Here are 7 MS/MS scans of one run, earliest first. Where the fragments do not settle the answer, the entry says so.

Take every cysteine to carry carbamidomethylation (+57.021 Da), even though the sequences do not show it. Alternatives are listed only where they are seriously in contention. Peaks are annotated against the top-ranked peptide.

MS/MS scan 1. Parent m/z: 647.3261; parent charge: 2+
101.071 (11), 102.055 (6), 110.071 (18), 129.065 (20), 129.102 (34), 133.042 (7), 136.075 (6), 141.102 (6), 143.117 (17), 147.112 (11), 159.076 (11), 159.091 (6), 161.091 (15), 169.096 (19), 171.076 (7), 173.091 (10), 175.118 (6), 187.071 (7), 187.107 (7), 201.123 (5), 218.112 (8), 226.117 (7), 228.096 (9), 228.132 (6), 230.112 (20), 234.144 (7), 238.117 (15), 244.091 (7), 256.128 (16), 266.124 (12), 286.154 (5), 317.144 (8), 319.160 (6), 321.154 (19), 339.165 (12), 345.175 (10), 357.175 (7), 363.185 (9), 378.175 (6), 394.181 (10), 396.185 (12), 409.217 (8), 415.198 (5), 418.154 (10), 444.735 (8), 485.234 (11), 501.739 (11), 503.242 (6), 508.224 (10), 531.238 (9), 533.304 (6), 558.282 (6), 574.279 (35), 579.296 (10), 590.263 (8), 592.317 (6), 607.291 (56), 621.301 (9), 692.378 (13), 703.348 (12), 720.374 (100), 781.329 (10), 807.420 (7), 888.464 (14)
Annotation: 161.091 is y2 +AA, 218.112 is y3 +G, 319.160 is y4 +T, 574.279 is y7 +PAS, 129.065 is b2 +GA, 266.124 is b3 +H, 394.181 is b4 +Q, 508.224 is b5 +N, 607.291 is b6 +V, 720.374 is b7 +I, 409.217 is b8^2+ +P, 888.464 is b9 +A, 444.735 is b9^2+, 590.263 is b6-NH3, 703.348 is b7-NH3, 558.282 is b12-H2O^2+, 101.071 is a2, 579.296 is a6, 692.378 is a7, 141.102 is internal PA-CO, 159.076 is internal AS, 169.096 is internal PA, 230.112 is internal TGA, 238.117 is internal PAS-H2O, 256.128 is internal PAS, 317.144 is internal ASTG, 357.175 is internal PAST, 485.234 is internal PASTGA, 110.071 is imm H
Candidate: GAHQNVIPASTGAA, very strong, 99%
Cleavages seen: 11 of 13

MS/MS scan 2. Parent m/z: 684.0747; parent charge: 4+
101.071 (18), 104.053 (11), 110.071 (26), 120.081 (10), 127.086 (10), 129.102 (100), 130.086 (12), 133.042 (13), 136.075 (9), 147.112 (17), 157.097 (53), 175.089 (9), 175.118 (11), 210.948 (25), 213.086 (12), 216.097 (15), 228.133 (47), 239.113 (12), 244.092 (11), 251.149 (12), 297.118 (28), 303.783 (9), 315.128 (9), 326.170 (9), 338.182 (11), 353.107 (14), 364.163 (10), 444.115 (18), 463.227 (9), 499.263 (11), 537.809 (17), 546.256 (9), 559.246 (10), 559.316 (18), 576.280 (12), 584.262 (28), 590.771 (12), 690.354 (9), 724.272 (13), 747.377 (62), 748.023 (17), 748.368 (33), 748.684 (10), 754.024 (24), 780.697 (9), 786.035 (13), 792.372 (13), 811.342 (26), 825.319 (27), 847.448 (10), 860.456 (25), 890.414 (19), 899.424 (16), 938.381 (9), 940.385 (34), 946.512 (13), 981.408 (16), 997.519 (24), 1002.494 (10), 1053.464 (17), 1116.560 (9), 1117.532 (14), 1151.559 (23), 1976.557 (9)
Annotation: 175.118 is y1 +R, 559.316 is y5, 690.354 is y6 +M, 747.377 is y7 +G, 860.456 is y8 +I, 997.519 is y9 +H, 499.263 is y9^2+, 899.424 is y17^2+, 754.024 is y21^3+, 157.097 is b2 +GV, 228.133 is b3 +A, 890.414 is y17-H2O^2+, 584.262 is b11-H2O^2+, 129.102 is a2, 251.149 is internal HI, 326.170 is internal PVE, 463.227 is internal PVEH, 101.071 is imm Q, 104.053 is imm M, 110.071 is imm H
Candidate: GVAMNPVEHP[Oxidation]HGGGNHQHIGMPSTVR isolated at M+1, weak, 60%; alternatively GVAM[Oxidation]NPVEHPHGGGNHQHIGMPSTVR isolated at M+1, very weak, 10%; alternatively GVAMNPVEHPH[Oxidation]GGGNHQHIGMPSTVR isolated at M+1, very weak, 5%; alternatively GVAMNPVEHPHGGGNH[Oxidation]QHIGMPSTVR isolated at M+1, very weak, 5%
Positional isomers that this scan does not fully resolve.

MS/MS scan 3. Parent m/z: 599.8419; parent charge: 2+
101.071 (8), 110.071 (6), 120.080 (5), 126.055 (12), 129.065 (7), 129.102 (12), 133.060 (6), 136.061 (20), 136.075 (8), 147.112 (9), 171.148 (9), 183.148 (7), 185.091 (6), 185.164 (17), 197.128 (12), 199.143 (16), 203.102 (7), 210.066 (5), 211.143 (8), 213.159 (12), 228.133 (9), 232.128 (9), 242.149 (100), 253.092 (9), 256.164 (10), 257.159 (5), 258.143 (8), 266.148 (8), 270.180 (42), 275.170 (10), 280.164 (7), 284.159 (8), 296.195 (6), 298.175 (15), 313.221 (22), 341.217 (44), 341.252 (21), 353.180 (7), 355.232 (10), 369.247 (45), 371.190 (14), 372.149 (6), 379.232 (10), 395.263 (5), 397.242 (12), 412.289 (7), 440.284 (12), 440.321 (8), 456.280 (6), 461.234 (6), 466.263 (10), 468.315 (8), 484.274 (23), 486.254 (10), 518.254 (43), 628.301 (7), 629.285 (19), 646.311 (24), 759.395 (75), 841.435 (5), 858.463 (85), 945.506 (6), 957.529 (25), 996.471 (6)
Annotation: 147.112 is y1 +K, 275.170 is y2 +Q, 461.234 is y4 +GE, 518.254 is y5 +G, 646.311 is y6 +Q, 759.395 is y7 +L, 858.463 is y8 +V, 957.529 is y9 +V, 129.065 is b2 +GA, 242.149 is b3 +L, 341.217 is b4 +V, 440.284 is b5 +V, 129.102 is y1-H2O, 257.159 is y2-H2O, 258.143 is y2-NH3, 628.301 is y6-H2O, 629.285 is y6-NH3, 841.435 is y8-NH3, 101.071 is a2, 313.221 is a4, 412.289 is a5, 171.148 is internal VV-CO, 185.164 is internal LV-CO, 199.143 is internal VV, 213.159 is internal LV, 372.149 is internal QGGE
Candidate: GALVVLQGGEQK, moderate, 75%

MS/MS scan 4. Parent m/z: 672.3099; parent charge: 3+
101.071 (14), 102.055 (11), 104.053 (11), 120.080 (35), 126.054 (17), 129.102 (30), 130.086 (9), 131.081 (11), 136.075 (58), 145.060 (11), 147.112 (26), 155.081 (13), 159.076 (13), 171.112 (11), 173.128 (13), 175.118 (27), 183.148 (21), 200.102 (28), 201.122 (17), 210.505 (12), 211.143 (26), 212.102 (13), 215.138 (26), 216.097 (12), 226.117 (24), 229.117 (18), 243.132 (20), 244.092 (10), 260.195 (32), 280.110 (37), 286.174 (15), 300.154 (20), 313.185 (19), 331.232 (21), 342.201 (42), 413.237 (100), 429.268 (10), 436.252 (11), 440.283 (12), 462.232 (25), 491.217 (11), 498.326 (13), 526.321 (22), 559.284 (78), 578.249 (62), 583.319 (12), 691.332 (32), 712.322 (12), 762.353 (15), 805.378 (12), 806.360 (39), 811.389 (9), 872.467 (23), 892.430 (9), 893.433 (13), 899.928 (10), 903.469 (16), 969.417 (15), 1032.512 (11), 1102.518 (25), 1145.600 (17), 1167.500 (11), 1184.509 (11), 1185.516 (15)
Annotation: 175.118 is y1 +R, 491.217 is y4 +NSD, 578.249 is y5 +S, 691.332 is y6 +I, 806.360 is y7 +D, 969.417 is y8 +Y, 1184.509 is y11 +GGT, 159.076 is b2 +GT, 216.097 is b3 +G, 712.322 is b9-H2O, 811.389 is b10-H2O, 131.081 is a2, 136.075 is imm Y, 1185.516 is y11 13C
Candidate: GTGGVDTAAVGGTYDISNSDR isolated at M+2, strong, 90%
Cleavages seen: 9 of 20

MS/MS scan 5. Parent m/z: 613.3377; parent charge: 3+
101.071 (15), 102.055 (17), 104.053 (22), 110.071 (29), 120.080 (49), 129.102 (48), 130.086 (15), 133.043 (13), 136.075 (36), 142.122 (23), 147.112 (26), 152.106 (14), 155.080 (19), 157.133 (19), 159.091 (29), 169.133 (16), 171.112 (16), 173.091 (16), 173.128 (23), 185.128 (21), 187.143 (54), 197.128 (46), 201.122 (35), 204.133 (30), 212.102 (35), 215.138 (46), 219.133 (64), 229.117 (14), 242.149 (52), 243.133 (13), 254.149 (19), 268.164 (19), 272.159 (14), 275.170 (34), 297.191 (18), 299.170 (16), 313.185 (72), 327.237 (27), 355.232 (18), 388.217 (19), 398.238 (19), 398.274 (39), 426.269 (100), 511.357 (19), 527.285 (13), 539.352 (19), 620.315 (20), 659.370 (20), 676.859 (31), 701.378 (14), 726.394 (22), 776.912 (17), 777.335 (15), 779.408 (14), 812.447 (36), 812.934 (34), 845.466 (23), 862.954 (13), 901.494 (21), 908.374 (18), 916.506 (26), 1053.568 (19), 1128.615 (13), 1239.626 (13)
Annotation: 147.112 is y1 +K, 204.133 is y2 +G, 275.170 is y3 +A, 659.370 is y7, 845.466 is y9 +SV, 916.506 is y10 +A, 1053.568 is y11 +H, 527.285 is y11^2+, 1239.626 is y13 +GE, 620.315 is y13^2+, 676.859 is y14^2+ +L, 726.394 is y15^2+ +V, 776.912 is y16^2+ +T, 862.954 is y18^2+ +TA, 215.138 is b2 +LT, 129.102 is y1-H2O, 130.086 is y1-NH3, 197.128 is b2-H2O, 268.164 is b3-H2O, 187.143 is a2, 242.149 is internal VAA, 254.149 is internal ATV-H2O, 272.159 is internal ATV, 355.232 is internal VAAL, 102.055 is imm E, 110.071 is imm H
Candidate: LTATVLGEHASVAALEAGK, very strong, 99%
Cleavages seen: 13 of 18

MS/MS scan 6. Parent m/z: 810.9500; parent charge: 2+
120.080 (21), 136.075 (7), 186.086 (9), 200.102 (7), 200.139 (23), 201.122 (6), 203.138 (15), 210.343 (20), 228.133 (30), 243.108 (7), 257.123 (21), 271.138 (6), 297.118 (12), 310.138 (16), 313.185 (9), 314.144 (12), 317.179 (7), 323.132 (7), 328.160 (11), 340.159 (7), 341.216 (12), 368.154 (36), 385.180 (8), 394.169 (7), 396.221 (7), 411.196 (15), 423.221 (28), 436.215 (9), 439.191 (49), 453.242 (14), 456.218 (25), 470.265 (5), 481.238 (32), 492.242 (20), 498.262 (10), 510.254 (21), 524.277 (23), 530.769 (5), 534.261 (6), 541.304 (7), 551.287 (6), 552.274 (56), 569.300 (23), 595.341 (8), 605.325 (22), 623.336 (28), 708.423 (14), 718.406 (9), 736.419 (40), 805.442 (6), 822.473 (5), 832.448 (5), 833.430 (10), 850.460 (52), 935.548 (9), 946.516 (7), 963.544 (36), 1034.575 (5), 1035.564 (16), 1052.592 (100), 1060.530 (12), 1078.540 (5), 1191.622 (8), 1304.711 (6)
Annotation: 203.138 is y2 +LA, 317.179 is y3 +N, 1052.592 is y10, 257.123 is b3 +AAN, 328.160 is b4 +A, 385.180 is b5 +G, 456.218 is b6 +A, 569.300 is b7 +L, 1078.540 is b12, 1191.622 is b13 +L, 1304.711 is b14 +I, 1034.575 is y10-H2O, 1035.564 is y10-NH3, 368.154 is b5-NH3, 439.191 is b6-NH3, 551.287 is b7-H2O, 552.274 is b7-NH3, 1060.530 is b12-H2O, 541.304 is a7, 200.102 is internal AGA, 243.108 is internal NAG, 310.138 is internal PPD, 313.185 is internal AGAL, 314.144 is internal ANAG, 341.216 is internal LIN, 423.221 is internal LPPD, 510.254 is internal PPDLS, 623.336 is internal PPDLSL
Candidate: AANAGALPPDLSLINLA, very strong, 99%
Cleavages seen: 9 of 16

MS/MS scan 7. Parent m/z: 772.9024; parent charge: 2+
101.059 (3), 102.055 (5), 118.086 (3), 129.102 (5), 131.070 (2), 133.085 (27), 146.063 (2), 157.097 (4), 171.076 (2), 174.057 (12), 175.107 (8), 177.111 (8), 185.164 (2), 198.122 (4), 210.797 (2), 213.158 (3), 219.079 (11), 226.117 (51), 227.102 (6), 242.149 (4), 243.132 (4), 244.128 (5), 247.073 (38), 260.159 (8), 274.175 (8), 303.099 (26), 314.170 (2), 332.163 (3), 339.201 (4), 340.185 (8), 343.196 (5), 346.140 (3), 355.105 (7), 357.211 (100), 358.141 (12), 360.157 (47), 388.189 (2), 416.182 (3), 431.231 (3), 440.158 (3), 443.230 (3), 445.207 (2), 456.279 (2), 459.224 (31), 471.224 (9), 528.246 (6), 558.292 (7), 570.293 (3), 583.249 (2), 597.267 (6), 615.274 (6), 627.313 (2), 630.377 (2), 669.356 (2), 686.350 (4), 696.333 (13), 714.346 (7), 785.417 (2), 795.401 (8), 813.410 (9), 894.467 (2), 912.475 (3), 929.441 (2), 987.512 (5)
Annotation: 118.086 is y1 +V, 175.107 is y2 +G, 274.175 is y3 +V, 630.377 is y7, 987.512 is y10 +PEM, 247.073 is b2 +DM, 360.157 is b3 +I, 459.224 is b4 +V, 558.292 is b5 +V, 157.097 is y2-H2O, 219.079 is a2, 332.163 is a3, 431.231 is a4, 226.117 is internal GSV-H2O, 244.128 is internal GSV, 343.196 is internal GSVV, 357.211 is internal IGSV, 358.141 is internal PEM, 471.224 is internal PEMI, 528.246 is internal PEMIG, 615.274 is internal PEMIGS, 102.055 is imm E
Candidate: DMIVVPEMIGSVVGV, very strong, 99%
Cleavages seen: 8 of 14

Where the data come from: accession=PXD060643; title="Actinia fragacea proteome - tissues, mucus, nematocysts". Sample origin: Actinia fragacea. Recorded for this sample: extract: SDT buffer protein extract, trypsin digest. The peptides result from digestion with trypsin. The mass spectrometer used was Q Exactive HF, with HCD as the fragmentation method.